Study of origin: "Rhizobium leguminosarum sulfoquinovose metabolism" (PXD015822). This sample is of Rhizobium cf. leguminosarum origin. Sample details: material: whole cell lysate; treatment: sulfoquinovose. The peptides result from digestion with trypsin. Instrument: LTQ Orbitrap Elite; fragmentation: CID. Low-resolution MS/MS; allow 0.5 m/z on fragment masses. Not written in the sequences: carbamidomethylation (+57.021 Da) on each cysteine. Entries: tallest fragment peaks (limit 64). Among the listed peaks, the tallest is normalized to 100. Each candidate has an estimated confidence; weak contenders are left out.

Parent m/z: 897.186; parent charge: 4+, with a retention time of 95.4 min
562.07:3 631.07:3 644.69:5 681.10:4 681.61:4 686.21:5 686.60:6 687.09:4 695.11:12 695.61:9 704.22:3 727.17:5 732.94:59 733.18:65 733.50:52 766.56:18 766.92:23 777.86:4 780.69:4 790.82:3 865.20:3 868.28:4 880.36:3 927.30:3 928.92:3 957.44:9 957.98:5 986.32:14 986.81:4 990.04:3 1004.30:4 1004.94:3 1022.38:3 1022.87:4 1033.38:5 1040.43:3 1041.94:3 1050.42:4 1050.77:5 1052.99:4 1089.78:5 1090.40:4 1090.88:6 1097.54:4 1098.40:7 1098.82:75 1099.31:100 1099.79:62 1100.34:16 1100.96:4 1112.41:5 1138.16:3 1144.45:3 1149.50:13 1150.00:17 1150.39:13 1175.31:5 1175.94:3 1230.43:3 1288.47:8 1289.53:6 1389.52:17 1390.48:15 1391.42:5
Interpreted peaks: y7 (704.22) | y18 2+ (928.92) | y20 2+ (986.32) | y21 2+ (1050.42) | y22 2+ (1099.31) | y22 3+ (733.18) | y23 2+ (1150.00) | y23 3+ (766.92) | b10 (1175.31) | b11 (1288.47) | b12 (1389.52) | b12 2+ (695.61) | y19 2+ or y10-H2O (957.44) | b11 M+1 (1289.53) | b12 M+1 (1390.48)
Peptide: FFNDDKGFGFITPEGGGQDVFVHVSALQSGGSLR [very likely]
Chemical formula: C162H237N43O50
Explained intensity: 38%
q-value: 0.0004
Measured neutral mass: 3584.715 Da
Residues whose order the peaks leave open: F1-F10, G17-L27, Q28-R34